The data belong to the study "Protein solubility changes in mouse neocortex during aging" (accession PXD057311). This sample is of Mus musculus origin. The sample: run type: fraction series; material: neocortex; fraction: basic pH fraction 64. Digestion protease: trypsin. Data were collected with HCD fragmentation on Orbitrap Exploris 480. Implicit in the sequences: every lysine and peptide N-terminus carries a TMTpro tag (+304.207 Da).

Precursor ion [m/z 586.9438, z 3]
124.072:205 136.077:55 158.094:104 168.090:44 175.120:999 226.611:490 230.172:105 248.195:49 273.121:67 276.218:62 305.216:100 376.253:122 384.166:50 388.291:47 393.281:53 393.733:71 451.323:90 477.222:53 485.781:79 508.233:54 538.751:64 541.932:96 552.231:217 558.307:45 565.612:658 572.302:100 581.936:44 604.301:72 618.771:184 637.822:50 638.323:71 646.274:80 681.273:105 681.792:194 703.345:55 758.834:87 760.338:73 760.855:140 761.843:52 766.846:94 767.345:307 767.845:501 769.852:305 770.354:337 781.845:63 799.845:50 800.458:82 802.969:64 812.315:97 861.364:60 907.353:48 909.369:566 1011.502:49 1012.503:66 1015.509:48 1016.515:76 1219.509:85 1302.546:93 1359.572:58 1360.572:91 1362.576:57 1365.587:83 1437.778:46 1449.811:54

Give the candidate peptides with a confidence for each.
  AM[Oxidation]GNRPMEMMDR - confident

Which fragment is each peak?
175.120,y1
552.231,y4
681.273,y5
812.315,y6
909.369,y7
618.771,y10++
376.253,b1
604.301,b8++
158.094,y1-NH3
273.121,y2-NH3
1219.509,y10-NH3
565.612,parent-CH4SO+++
305.216,cleaved tag